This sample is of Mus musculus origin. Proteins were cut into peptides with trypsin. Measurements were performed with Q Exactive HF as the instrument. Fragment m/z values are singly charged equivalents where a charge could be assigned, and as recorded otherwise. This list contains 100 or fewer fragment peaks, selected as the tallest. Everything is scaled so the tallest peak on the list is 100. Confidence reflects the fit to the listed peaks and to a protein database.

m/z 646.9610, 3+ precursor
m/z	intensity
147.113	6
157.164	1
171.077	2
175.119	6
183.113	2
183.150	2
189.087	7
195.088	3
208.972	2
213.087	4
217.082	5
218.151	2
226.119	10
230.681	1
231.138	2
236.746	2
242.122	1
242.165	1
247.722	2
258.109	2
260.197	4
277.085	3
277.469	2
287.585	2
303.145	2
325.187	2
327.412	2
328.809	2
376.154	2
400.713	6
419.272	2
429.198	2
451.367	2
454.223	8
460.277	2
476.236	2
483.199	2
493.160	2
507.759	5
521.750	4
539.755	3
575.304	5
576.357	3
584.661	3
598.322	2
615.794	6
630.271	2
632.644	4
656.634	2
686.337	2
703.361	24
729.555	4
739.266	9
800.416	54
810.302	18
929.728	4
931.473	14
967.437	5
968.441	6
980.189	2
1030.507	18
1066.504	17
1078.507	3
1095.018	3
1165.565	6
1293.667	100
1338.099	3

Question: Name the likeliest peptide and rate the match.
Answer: GHEENGDAVTEPQVAEEK
Estimated confidence: very high

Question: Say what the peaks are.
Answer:
| m/z | ion |
|---|---|
| 147.113 | y1 |
| 476.236 | y4 |
| 575.304 | y5 |
| 703.361 | y6 |
| 800.416 | y7 |
| 400.713 | y7 2+ |
| 1030.507 | y9 |
| 195.088 | b2 |
| 739.266 | b7 |
| 810.302 | b8 |
| 686.337 | y6-NH3 |
| 325.187 | PQV internal |
| 429.198 | VAEE internal |